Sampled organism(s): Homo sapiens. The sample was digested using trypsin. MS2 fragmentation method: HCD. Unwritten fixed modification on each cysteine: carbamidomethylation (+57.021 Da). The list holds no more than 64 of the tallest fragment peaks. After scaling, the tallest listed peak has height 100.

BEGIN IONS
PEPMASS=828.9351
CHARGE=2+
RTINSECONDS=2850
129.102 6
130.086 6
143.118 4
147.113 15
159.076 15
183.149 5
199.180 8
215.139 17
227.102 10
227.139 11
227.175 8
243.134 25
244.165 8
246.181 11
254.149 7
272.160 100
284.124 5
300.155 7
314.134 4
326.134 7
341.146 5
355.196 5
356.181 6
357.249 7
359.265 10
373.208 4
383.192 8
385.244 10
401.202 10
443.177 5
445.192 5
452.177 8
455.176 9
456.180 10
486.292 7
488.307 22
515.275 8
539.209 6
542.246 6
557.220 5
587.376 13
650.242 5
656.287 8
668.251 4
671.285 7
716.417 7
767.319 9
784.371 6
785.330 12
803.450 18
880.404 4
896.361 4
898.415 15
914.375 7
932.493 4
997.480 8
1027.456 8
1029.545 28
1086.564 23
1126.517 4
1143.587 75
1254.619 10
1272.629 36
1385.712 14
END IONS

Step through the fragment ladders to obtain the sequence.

The 2+ precursor at m/z 828.9351 corresponds to a neutral mass of 1655.856 Da.

The y series is read from the C-terminus and starts from water plus a proton (19.018):
y1 147.113: +128.095 = K
y2 246.181: +99.068 = V
y3 359.265: +113.084 = L/I
y4 488.307: +129.042 = E
y5 587.376: +99.069 = V
y6 716.417: +129.041 = E
y7 803.450: +87.033 = S
y8 932.493: +129.043 = E
y9 1029.545: +97.052 = P
y10 1086.564: +57.019 = G
y11 1143.587: +57.023 = G
y12 1272.629: +129.042 = a mass that would fit E
y13 1385.712: +113.083 = L/I
From: last y ion; to: whole peptide (MH+); difference: 271.15 = a gap that this step does not resolve

b series from the N-terminal end, starting value H+ (1.007):
b2 159.076: +158.069 = tentatively A + S, or G + T, order unknown
b3 272.160: +113.084 = L/I
b4 385.244: +113.084 = L/I

Result: [158.069]LL[129.042]GGPESEVELVK, incomplete where a mass is shown. I and L are not distinguished.

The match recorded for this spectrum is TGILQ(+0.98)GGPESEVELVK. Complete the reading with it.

TG weighs 158.069, for the gap of 158.069.
Q(+0.98) weighs 129.043, for the gap of 129.042.
The peptide's calculated mass is 1655.862 Da.

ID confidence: secure
Annotation: 129.102 [y1-H2O+] | 130.086 [y1-NH3+] | 147.113 [y1+] | 159.076 [b2+] | 199.180 [internal IL-CO] | 215.139 [internal LQ(+0.98)-CO] | 227.102 [internal PE] | 227.175 [internal IL] | 243.134 [internal LQ(+0.98)] | 244.165 [a3+] | 246.181 [y2+] | 254.149 [b3-H2O+] | 272.160 [b3+] | 284.124 [internal GPE] | 300.155 [internal LQ(+0.98)G] | 314.134 [internal PES] | 341.146 [internal Q(+0.98)GGP] | 357.249 [a4+] | 359.265 [y3+] | 385.244 [b4+] | 443.177 [internal PESE] | 445.192 [internal ESEV] | 488.307 [y4+] | 515.275 [y9++] | 542.246 [internal PESEV] | 587.376 [y5+] | 671.285 [internal PESEVE] | 716.417 [y6+] | 803.450 [y7+] | 932.493 [y8+] | 1029.545 [y9+] | 1086.564 [y10+] | 1143.587 [y11+] | 1254.619 [y12-H2O+] | 1272.629 [y12+] | 1385.712 [y13+]